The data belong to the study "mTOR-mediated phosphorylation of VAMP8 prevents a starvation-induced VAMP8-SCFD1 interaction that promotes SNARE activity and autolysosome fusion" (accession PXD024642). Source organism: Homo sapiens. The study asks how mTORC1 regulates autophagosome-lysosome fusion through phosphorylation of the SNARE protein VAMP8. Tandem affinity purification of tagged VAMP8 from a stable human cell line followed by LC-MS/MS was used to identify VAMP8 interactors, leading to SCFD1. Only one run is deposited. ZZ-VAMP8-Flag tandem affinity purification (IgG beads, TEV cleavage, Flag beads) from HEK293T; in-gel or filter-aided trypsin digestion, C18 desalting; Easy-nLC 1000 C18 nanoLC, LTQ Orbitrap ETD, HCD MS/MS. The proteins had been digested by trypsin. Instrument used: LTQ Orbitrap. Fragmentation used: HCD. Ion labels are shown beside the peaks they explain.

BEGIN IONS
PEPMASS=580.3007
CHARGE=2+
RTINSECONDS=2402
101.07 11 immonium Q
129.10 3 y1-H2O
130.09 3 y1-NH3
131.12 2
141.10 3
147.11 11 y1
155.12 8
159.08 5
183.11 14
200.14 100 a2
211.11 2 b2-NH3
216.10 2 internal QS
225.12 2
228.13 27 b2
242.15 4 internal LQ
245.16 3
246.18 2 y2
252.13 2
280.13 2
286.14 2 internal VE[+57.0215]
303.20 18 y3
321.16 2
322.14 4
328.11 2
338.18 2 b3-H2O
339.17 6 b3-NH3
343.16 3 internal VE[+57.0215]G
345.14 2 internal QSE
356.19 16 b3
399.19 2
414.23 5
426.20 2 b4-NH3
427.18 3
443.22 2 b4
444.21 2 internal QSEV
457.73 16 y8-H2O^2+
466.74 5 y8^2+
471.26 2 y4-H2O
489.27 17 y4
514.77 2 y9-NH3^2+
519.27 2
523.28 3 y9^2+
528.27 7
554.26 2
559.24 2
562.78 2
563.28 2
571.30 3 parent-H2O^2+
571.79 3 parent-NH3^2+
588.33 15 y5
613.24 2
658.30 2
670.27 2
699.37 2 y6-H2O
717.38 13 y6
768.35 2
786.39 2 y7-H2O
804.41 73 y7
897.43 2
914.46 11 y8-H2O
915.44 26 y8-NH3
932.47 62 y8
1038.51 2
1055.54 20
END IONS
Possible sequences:
1) NLQSEVE[+57.0215]GVK (prob. 90%)
Modified residues: carbamidomethylation on E7
Calculated mass: 1158.5881 Da
Matched intensity: 82%
Backbone bonds with an ion: 9 of 9
From protein: Vesicle-associated membrane protein 8 (VAMP8, Q9BV40)
Position in protein: 15-24
Species: Homo sapiens